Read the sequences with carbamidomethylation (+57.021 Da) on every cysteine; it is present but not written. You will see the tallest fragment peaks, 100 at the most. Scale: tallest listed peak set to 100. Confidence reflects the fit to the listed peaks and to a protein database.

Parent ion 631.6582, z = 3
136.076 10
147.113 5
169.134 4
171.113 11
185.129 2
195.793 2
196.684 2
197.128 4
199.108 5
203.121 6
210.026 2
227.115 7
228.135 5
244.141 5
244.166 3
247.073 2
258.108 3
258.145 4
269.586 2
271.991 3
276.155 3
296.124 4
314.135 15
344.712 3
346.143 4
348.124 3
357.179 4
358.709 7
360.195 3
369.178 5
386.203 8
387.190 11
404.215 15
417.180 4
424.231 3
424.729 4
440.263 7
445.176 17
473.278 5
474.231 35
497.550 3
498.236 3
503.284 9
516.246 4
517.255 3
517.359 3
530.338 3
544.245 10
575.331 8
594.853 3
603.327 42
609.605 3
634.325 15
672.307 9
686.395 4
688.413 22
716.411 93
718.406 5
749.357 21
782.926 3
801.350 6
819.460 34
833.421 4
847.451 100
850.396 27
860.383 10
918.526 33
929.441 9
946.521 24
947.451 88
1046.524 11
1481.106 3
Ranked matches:
1) SRPVYIMVPTDMVQEK (0.99)
Molecular formula: C83H137N21O25S2
Calculated monoisotopic mass: 1891.9536 Da
Intensity explained: 89%
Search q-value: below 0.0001
Species: Gibberella zeae
Neutral mass: 1891.953 Da
Order not fixed by the main ion series: S1-R2, P3-V4
Ion assignments:
m/z 847.45: b7
m/z 716.41: b6
m/z 947.45: y8
m/z 603.33: b5
m/z 474.23: y8++
m/z 819.46: a7
m/z 918.53: a8
m/z 850.40: y7
m/z 946.52: b8
m/z 688.41: a6
m/z 749.36: y6
m/z 445.18: int. PTDM
m/z 404.22: y3
m/z 634.33: y5
m/z 314.14: int. PTD
m/z 171.11: int. PT-CO
m/z 387.19: y3-NH3
m/z 1046.52: y9
m/z 136.08: Y immonium
m/z 544.25: int. PTDMV
m/z 503.28: y4
m/z 672.31: int. PTDMVQ
m/z 929.44: y8-H2O
m/z 386.20: y3-H2O
m/z 575.33: a5
m/z 227.12: b2-NH3
m/z 358.71: b6++
m/z 440.26: b4
m/z 199.11: int. PT
m/z 244.14: b2
m/z 147.11: y1
m/z 228.14: int. VQ
m/z 473.28: int. PVYI
m/z 169.13: int. PV-CO
m/z 346.14: int. DMV
m/z 197.13: int. PV
m/z 258.15: y2-H2O
m/z 296.12: int. PTD-H2O
m/z 357.18: int. VQE
m/z 258.11: int. QE
m/z 424.23: b7++
m/z 348.12: int. TDM
m/z 360.20: int. PVY
m/z 276.16: y2
m/z 247.07: int. DM

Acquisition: Sample origin: Fusarium graminearum. Sample details: extract: stress granule-enriched fraction. Digestion protease: trypsin. The measurements were made on Q Exactive.